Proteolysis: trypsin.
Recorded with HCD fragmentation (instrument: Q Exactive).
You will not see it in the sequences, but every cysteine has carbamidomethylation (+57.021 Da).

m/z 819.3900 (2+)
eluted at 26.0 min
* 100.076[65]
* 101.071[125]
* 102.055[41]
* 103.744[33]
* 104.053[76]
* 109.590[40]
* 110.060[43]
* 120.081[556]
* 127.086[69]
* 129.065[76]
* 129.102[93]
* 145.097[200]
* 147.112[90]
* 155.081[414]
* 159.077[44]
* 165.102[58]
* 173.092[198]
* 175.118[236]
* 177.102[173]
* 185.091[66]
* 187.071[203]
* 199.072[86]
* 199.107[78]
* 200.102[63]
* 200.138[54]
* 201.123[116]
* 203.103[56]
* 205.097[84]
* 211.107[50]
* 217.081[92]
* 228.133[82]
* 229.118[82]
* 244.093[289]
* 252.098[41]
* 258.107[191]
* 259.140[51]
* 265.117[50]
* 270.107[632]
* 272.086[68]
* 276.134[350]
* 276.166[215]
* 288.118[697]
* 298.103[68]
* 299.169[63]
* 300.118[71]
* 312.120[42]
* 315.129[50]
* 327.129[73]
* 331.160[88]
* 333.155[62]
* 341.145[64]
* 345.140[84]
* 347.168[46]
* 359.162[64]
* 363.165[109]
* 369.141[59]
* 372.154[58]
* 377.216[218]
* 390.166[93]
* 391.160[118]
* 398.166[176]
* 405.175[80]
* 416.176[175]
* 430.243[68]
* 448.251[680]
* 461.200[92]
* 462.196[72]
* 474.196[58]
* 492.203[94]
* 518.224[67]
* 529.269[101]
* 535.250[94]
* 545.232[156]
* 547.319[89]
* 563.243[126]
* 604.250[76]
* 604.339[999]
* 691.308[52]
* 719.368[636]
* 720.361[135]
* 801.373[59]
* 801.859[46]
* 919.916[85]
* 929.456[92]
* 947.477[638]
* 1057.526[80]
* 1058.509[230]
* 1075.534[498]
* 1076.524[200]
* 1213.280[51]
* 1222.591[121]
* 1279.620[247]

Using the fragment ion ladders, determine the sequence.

Precursor m/z 819.3900, charge 2+, neutral mass 1636.765 Da.

Reading from the C-terminal end, the y series starts at water plus a proton (19.018):
y1 175.118: +156.100 = R
y2 276.166: +101.048 = T
y3 377.216: +101.050 = T
y4 448.251: +71.035 = A
y5 547.319: +99.068 = V
y6 604.339: +57.020 = G
y7 719.368: +115.029 = D
y9 947.477: +228.109 = maybe D + L/I, or E + V, or M + P; order not shown
y10 1075.534: +128.057 = Q
y11 1222.591: +147.057 = F
y12 1279.620: +57.029 = G
Delta (MH+ - last y): 358.15 = a gap that this step does not resolve

We read the b series from the N-terminus, starting from a proton (1.007):
b2 173.092: +172.085 = maybe A + T; order not shown
b3 288.118: +115.026 = D
b? 416.176: +128.058 = maybe Q, or A + G; order not shown
b? 563.243: +147.067 = F
b? 691.308: +128.065 = Q

From b 288.118, y 1279.620 and the neutral mass: 71.04 = A

These steps get as far as [172.085]DAGFQ[228.109]DGVATTR, leaving the gaps open.

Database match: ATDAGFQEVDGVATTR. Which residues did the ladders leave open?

AT accounts for the 172.085 gap (calc. 172.085).
EV accounts for the 228.109 gap (calc. 228.111).
Its calculated mass is 1636.769 Da, and the precursor gives 1636.765.

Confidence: confident
Fragment matches: 175.118 = y1+; 276.166 = y2+; 377.216 = y3+; 448.251 = y4+; 547.319 = y5+; 604.339 = y6+; 719.368 = y7+; 947.477 = y9+; 1075.534 = y10+; 1222.591 = y11+; 1279.620 = y12+; 173.092 = b2+; 288.118 = b3+; 416.176 = b5+; 563.243 = b6+; 691.308 = b7+; 259.140 = y2-NH3+; 430.243 = y4-H2O+; 1057.526 = y10-H2O+; 1058.509 = y10-NH3+; 529.269 = y10-H2O++; 155.081 = b2-H2O+; 270.107 = b3-H2O+; 341.145 = b4-H2O+; 398.166 = b5-H2O+; 545.232 = b6-H2O+; 145.097 = a2+; 535.250 = a6+; 129.065 = internal AG; 159.077 = internal DA-CO; 177.102 = internal GF-CO; 185.091 = internal TT-H2O; 187.071 = internal DA; 199.072 = internal TD-H2O; 201.123 = internal EV-CO; 203.103 = internal TT; 205.097 = internal GF; 211.107 = internal EV-H2O; 217.081 = internal TD; 228.133 = internal GVA; 229.118 = internal EV; 244.093 = internal DAG; 258.107 = internal QE; 276.134 = internal FQ; 333.155 = internal GFQ; 345.140 = internal TDAG; 391.160 = internal DAGF; 405.175 = internal FQE; 462.196 = internal GFQE; 101.071 = Imm-Q; 102.055 = Imm-E; 120.081 = Imm-F